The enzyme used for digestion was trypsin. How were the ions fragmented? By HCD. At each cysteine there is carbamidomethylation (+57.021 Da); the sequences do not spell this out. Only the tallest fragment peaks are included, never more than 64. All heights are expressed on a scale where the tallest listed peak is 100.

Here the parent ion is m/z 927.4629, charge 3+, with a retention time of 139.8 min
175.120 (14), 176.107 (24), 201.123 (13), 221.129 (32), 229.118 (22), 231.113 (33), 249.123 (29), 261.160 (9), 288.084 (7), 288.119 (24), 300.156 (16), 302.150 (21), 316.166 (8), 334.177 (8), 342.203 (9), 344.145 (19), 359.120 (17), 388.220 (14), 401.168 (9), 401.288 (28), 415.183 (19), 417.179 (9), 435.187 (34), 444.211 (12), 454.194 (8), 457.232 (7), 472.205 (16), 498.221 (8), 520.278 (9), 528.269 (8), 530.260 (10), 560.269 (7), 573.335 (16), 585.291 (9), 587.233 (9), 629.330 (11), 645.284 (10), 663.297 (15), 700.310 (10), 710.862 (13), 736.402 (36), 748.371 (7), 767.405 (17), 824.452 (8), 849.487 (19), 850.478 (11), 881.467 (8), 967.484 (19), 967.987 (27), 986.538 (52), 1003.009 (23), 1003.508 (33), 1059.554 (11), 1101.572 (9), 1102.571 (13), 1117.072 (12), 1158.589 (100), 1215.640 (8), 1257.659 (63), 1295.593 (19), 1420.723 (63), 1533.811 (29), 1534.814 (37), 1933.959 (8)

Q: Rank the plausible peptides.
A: FTADLDLAGDDILYVGDHIYGDILR
Reliability: 0.99

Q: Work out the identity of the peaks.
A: {"175.12": "y1", "401.29": "y3", "573.34": "y5", "736.40": "y6", "849.49": "y7", "986.54": "y8", "1101.57": "y9", "1158.59": "y10", "1257.66": "y11", "629.33": "y11++", "1420.72": "y12", "710.86": "y12++", "1533.81": "y13", "767.41": "y13++", "881.47": "y15++", "1933.96": "y17", "967.48": "y17++", "1003.01": "y18++", "1059.55": "y19++", "1117.07": "y20++", "249.12": "b2", "435.19": "b4", "663.30": "b6", "231.11": "b2-H2O", "302.15": "b3-H2O", "417.18": "b4-H2O", "530.26": "b5-H2O", "645.28": "b6-H2O", "221.13": "a2", "201.12": "DL-CO internal", "229.12": "DL internal", "288.08": "GDD internal", "288.12": "TAD internal", "300.16": "ADL internal", "342.20": "LDL internal", "344.15": "DLD internal", "359.12": "AGDD internal", "401.17": "GDDI internal", "415.18": "ADLD internal", "457.23": "DLDL internal", "967.99": "y17++ iso1", "1003.51": "y18++ iso1", "1534.81": "y13 iso1"}
Probably co-isolated: VSFLIGDFTAMIGDPSGK (2+), giving b3 334.18, y4 388.22, y6 560.27, y13 1295.59